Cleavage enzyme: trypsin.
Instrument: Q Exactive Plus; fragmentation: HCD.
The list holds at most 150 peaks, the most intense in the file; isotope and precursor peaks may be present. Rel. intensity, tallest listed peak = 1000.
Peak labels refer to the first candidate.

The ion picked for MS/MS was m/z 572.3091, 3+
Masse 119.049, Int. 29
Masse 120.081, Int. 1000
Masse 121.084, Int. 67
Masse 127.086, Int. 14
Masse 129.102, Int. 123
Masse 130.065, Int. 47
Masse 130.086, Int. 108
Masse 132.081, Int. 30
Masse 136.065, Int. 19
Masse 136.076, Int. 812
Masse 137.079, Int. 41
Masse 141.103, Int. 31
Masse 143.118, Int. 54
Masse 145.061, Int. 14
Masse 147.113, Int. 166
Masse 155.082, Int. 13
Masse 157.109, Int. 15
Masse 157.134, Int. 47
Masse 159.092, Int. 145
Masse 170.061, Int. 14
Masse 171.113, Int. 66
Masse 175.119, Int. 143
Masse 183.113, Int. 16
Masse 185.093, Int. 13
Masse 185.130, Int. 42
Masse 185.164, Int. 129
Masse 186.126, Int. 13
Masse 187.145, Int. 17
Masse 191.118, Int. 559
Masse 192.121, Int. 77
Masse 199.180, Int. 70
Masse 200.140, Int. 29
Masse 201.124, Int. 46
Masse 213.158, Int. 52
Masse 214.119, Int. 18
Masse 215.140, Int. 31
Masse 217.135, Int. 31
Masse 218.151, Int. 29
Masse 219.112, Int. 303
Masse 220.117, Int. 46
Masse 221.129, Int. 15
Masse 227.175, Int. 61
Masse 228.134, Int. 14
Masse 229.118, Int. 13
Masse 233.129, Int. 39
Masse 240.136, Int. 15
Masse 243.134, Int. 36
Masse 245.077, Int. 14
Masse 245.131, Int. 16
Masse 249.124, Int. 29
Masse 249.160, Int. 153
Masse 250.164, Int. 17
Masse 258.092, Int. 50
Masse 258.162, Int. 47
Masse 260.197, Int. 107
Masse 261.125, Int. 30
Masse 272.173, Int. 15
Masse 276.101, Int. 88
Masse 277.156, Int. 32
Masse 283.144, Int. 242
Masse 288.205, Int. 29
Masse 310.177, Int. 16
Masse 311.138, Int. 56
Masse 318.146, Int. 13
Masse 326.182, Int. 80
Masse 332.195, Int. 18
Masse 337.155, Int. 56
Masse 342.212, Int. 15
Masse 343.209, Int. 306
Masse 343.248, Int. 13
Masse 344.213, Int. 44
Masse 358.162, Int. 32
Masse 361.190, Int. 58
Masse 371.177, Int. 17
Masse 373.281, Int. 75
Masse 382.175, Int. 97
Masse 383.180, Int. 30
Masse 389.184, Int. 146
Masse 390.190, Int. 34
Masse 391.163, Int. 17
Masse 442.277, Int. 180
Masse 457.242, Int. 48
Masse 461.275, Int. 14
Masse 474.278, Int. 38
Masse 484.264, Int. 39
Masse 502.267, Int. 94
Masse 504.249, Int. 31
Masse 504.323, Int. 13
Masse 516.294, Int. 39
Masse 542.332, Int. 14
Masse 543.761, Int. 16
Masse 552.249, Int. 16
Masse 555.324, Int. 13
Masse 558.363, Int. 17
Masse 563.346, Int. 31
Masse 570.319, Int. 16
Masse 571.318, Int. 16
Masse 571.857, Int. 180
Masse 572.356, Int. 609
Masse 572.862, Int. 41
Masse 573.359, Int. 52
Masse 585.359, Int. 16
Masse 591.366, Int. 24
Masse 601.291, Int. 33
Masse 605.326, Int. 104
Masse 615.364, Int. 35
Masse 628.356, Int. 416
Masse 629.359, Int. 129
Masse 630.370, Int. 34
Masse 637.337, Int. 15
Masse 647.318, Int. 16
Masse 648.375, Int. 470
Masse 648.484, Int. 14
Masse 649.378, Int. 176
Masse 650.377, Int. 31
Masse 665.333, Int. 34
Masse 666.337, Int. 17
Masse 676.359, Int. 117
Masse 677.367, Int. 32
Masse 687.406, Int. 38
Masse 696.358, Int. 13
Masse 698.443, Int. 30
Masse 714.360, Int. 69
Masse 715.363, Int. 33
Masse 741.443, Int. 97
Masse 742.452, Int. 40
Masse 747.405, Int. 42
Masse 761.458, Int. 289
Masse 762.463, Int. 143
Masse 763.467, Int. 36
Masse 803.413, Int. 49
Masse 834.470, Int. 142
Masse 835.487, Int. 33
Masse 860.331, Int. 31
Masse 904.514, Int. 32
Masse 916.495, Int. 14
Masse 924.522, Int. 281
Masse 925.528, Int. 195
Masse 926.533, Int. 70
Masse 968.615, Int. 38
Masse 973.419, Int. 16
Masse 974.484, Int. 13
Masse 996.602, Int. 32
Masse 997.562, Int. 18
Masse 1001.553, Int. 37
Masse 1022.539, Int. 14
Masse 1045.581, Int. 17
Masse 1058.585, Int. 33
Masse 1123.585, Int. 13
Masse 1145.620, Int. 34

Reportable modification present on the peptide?
No, nothing to report.

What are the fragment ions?
136.076 Imm-Y, 137.079 Imm-Y+i, 157.109 y1-H2O, 159.092 Imm-W, 175.119 y1, 185.164 a2, 213.158 b2, 318.146 GPY internal, 326.182 y3-NH3, 343.209 y3, 344.213 y3+i, 358.162 IED internal, 442.277 y4, 570.319 b5, 628.356 y5, 629.359 y5+i, 696.358 b7-H2O, 714.360 b7, 715.363 b7+i, 741.443 y6, 742.452 y6+i, 904.514 y7, 974.484 b9, 1001.553 y8, 1058.585 y9, 1145.620 y10

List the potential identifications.
VIEDLSGPYIWVPAR
Confidence in the match: secure, 99%

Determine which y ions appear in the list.
y1, y3, y4, y5, y6, y7, y8, y9 and y10.